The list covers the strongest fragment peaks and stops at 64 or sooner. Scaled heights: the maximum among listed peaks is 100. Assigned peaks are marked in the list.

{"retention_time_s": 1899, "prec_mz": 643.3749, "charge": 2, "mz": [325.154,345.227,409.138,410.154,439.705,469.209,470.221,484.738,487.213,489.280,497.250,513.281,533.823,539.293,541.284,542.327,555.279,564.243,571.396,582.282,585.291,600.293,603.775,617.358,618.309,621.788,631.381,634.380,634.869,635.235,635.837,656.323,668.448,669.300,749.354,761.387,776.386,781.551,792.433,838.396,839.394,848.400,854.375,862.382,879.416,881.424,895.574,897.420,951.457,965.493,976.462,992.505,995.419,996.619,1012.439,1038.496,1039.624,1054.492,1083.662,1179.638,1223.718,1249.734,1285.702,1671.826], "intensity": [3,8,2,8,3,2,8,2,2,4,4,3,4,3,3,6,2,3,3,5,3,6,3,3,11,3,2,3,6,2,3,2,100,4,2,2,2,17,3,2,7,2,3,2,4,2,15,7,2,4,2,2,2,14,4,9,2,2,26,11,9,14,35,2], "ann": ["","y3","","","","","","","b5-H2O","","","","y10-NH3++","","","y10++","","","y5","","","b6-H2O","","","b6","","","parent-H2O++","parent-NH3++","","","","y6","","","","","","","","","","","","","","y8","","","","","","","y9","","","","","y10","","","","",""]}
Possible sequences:
* TTSTNLPLIGLR, probability 99%
Modifications: none
Mass error: -3.8 ppm
Bond coverage: 6 of 11
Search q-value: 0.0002
Cleavage: one end was not made by the enzyme

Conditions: Sample species: Phytophthora nicotianae. Enzyme: trypsin. MS/MS acquired on timsTOF Pro.